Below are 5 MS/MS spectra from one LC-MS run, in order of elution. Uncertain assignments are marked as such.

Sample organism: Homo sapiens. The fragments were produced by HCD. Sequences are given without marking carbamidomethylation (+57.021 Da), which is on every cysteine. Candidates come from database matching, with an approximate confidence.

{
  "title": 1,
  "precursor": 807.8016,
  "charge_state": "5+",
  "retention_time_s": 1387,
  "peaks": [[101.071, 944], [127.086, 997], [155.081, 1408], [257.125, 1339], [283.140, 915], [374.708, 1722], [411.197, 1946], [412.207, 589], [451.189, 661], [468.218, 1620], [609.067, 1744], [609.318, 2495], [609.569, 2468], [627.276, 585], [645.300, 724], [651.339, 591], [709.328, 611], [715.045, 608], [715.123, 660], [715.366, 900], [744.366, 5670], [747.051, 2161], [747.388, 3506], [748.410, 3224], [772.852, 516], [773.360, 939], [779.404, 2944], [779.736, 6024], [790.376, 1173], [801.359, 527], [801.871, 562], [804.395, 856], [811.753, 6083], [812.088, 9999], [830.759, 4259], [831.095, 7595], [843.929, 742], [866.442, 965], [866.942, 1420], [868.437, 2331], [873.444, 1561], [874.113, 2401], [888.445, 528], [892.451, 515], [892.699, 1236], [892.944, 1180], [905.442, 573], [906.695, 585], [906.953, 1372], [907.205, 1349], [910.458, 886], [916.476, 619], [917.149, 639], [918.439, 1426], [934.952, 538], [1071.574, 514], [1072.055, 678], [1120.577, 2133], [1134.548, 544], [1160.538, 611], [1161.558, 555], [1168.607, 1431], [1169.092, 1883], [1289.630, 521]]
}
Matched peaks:
- 748.41: y7
- 374.71: y7^2+
- 866.94: y17^2+
- 1072.06: y21^2+
- 715.05: y21^3+
- 1120.58: y22^2+ +P
- 747.39: y22^3+
- 1169.09: y23^2+ +P
- 779.74: y23^3+
- 812.09: y24^3+ +P
- 831.10: y25^3+ +G
- 916.48: y27^3+ +QQ
- 155.08: b2 +GP
- 283.14: b3 +Q
- 411.20: b4 +Q
- 468.22: b5 +G
- 790.38: b8 +PPQ
- 918.44: b9 +Q
- 1160.54: b12 +GGQ
- 868.44: y8-NH3
- 451.19: b5-NH3
- 645.30: b7-NH3
- 773.36: b8-NH3
- 127.09: a2
- 804.40: precursor-NH3^5+
- 257.13: internal-QQ
- 101.07: immonium Q
Sequence: GPQQGPPQQGGQQQQGPPPPQGKPQGPPQQ(deam)GGHPPPPQGR
Match confidence: long shot, 25%
Next best: GPQQGPPQQGGQQQQGPPPPQGKPQGPPQ(deam)QGGHPPPPQGR (long shot, 20%); GPQQGPPQQGGQQQQGPPPPQGKPQ(deam)GPPQQGGHPPPPQGR (long shot, 20%); GPQQGPPQQGGQQQQGPPPPQ(deam)GKPQGPPQQGGHPPPPQGR (long shot, 20%); something else (long shot, 15%)

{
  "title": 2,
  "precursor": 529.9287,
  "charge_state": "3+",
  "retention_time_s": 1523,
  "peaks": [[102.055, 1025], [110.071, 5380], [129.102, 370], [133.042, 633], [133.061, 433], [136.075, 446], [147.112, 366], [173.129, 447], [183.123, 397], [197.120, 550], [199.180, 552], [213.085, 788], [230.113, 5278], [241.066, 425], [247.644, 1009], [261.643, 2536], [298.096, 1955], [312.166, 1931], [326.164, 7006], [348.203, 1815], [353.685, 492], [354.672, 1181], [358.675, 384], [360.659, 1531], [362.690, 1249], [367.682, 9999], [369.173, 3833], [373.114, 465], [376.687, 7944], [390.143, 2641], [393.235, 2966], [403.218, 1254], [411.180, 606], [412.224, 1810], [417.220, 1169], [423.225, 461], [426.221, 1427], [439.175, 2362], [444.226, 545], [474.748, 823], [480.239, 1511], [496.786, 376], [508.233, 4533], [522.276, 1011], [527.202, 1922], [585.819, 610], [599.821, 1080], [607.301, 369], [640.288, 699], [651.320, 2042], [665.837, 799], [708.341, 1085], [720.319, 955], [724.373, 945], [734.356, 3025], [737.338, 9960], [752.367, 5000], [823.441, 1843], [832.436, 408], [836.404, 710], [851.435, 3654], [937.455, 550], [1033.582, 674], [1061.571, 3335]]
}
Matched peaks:
- 133.06: y1 +N
- 230.11: y2 +P
- 390.14: y3 +C
- 527.20: y4 +H
- 640.29: y5 +L
- 737.34: y6 +P
- 369.17: y6^2+
- 836.40: y7 +V
- 937.46: y8 +T
- 393.24: b3 +RVH
- 197.12: b3^2+
- 522.28: b4 +E
- 261.64: b4^2+
- 651.32: b5 +E
- 326.16: b5^2+
- 752.37: b6 +T
- 376.69: b6^2+
- 851.44: b7 +V
- 426.22: b7^2+
- 474.75: b8^2+ +P
- 1061.57: b9 +L
- 599.82: b10^2+ +H
- 213.09: y2-NH3
- 373.11: y3-NH3
- 720.32: y6-NH3
- 360.66: y6-NH3^2+
- 734.36: b6-H2O
- 367.68: b6-H2O^2+
- 417.22: b7-H2O^2+
- 724.37: a6
- 823.44: a7
- 1033.58: a9
- 298.10: internal-HC
- 348.20: internal-PLH
- 411.18: internal-LHC
- 508.23: internal-PLHC
- 102.06: immonium E
- 110.07: immonium H
- 133.04: immonium C(cam)
Sequence: RVHEETVPLHCPN
Match confidence: near certain, 99%

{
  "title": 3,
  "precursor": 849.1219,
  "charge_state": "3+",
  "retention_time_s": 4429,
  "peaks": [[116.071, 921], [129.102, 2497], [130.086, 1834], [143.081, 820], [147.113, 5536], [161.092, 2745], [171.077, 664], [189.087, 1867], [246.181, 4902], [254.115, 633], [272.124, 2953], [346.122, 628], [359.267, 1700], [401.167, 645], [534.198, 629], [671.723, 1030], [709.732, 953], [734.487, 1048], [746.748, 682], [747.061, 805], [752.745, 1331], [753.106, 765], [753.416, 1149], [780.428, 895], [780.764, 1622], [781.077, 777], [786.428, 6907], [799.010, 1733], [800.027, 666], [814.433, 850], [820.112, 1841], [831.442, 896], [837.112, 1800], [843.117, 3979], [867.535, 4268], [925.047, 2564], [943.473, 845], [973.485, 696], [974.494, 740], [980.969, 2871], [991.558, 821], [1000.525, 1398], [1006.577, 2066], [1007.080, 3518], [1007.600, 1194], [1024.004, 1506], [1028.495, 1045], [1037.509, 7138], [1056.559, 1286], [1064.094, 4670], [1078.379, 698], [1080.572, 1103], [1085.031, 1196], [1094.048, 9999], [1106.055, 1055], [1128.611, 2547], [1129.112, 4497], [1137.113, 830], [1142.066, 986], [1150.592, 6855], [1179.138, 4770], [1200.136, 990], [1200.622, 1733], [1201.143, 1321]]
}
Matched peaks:
- 147.11: y1 +K
- 246.18: y2 +V
- 359.27: y3 +L
- 734.49: y14^2+
- 799.01: y15^2+ +E
- 867.54: y16^2+ +H
- 925.05: y17^2+ +D
- 1006.58: y18^2+ +Y
- 1064.09: y19^2+ +D
- 1128.61: y20^2+ +E
- 752.75: y20^3+
- 1179.14: y21^2+ +T
- 786.43: y21^3+
- 820.11: y22^3+ +T
- 189.09: b2 +ST
- 534.20: b5 +TED
- 980.97: b18^2+
- 1037.51: b19^2+ +L
- 1094.05: b20^2+ +L
- 1150.59: b21^2+ +L
- 1200.14: b22^2+ +V
- 129.10: y1-H2O
- 130.09: y1-NH3
- 171.08: b2-H2O
- 272.12: b3-H2O
- 401.17: b4-H2O
- 1028.50: b19-H2O^2+
- 1085.03: b20-H2O^2+
- 1142.07: b21-NH3^2+
- 161.09: a2
- 843.12: precursor-H2O^3+
- 346.12: internal-TED
- 1007.08: y18^2+ M+1
- 1129.11: y20^2+ M+1
Sequence: STTEDYDHEITGLRVSVGLLLVK
Match confidence: near certain, 99%

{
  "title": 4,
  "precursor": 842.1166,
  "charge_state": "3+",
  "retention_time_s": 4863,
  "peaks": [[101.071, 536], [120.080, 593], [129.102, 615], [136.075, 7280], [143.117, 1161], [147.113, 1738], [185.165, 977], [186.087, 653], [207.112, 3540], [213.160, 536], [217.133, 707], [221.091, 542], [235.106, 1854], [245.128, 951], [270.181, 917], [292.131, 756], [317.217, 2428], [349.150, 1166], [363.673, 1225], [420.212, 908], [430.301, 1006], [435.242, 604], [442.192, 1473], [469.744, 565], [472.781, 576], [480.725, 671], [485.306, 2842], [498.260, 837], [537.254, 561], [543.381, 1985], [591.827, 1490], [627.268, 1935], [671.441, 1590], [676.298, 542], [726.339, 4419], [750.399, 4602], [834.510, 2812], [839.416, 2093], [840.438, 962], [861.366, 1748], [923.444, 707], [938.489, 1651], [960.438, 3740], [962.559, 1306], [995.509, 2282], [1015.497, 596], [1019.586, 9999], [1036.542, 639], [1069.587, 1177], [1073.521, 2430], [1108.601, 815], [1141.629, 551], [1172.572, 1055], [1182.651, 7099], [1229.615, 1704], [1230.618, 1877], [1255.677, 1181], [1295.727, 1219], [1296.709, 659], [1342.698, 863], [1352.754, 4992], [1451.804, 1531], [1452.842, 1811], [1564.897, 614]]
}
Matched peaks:
- 147.11: y1 +K
- 317.22: y3 +GI
- 430.30: y4 +L
- 543.38: y5 +L
- 671.44: y6 +Q
- 834.51: y7 +Y
- 962.56: y8 +Q
- 1019.59: y9 +G
- 1182.65: y10 +Y
- 591.83: y10^2+
- 1295.73: y11 +I
- 1352.75: y12 +G
- 1451.80: y13 +V
- 1564.90: y14 +L
- 235.11: b2 +AY
- 676.30: b6
- 861.37: b8 +GQ
- 960.44: b9 +V
- 1073.52: b10 +L
- 1172.57: b11 +V
- 1229.62: b12 +G
- 1342.70: b13 +I
- 129.10: y1-H2O
- 207.11: a2
- 185.17: internal-VL-CO
- 186.09: internal-GQ
- 213.16: internal-VL
- 221.09: internal-YG
- 270.18: internal-LVG
- 349.15: internal-YGQ
- 442.19: internal-PSQE
- 627.27: internal-PSQEGQ
- 101.07: immonium Q
- 136.08: immonium Y
- 1230.62: b12 M+1
Sequence: AYPSQEGQVLVGIYGQYQLLGIK
Match confidence: near certain, 99%

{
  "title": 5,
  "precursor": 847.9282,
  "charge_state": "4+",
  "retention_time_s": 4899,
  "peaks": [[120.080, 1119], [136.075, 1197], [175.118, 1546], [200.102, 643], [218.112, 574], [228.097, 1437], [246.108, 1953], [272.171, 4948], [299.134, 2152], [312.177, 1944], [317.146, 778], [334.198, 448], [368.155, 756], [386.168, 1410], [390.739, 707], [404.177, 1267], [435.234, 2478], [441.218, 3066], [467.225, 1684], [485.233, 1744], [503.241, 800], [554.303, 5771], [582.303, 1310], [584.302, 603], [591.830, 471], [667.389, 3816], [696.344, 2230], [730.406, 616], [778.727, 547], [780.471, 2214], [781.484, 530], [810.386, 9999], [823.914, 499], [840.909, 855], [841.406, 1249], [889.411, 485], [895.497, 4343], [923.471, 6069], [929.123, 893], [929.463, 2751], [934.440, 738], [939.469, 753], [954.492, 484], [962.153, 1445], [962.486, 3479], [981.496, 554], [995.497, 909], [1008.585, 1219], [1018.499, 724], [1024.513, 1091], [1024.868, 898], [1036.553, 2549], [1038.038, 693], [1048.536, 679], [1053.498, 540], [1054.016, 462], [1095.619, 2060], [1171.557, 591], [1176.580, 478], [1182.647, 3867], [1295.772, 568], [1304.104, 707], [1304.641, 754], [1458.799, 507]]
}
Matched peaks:
- 175.12: y1 +R
- 312.18: y2 +H
- 441.22: y3 +E
- 554.30: y4 +L
- 667.39: y5 +L
- 334.20: y5^2+
- 780.47: y6 +L
- 390.74: y6^2+
- 895.50: y7 +D
- 1008.59: y8 +L
- 1095.62: y9 +S
- 1182.65: y10 +S
- 591.83: y10^2+
- 1458.80: y12 +YL
- 228.10: internal-SAS-H2O
- 246.11: internal-SAS
- 136.08: immonium Y
Sequence: (ac)-PIAYGEPSASQAAELRSCYLSSLDLLLEHR
Match confidence: very likely, 90%